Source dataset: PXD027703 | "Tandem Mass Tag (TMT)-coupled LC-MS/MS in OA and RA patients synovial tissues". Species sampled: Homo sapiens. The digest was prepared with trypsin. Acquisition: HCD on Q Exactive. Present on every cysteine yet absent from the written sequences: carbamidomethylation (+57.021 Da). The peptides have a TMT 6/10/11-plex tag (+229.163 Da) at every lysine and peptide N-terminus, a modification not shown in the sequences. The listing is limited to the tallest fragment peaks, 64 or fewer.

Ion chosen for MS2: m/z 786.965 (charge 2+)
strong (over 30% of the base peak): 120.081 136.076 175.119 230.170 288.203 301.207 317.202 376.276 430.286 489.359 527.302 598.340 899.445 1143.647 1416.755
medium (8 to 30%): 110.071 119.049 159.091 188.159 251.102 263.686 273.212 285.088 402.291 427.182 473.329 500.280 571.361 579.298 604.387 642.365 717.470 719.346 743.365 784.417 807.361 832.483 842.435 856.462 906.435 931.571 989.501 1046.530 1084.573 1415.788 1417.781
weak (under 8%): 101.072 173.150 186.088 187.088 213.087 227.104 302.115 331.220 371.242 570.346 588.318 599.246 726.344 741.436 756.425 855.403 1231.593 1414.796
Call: SIPDVDLDLK
Confidence in the match: 0.50
Next best: SLPDVDLDLK (prob. 0.50)
The I/L forms fit the peaks equally well.
Fragment ions for the leading candidate:
whole tag 230.170
b(1) 317.202
y(1) 376.276
a(2) 402.291
int PDVD 427.182
b(2) 430.286
y(2) 489.359
y(3) 604.387
b(4) 642.365
y(4) 717.470
b(5) 741.436
b(6) 856.462
y(6) 931.571
b(8) 1084.573
y(8) 1143.647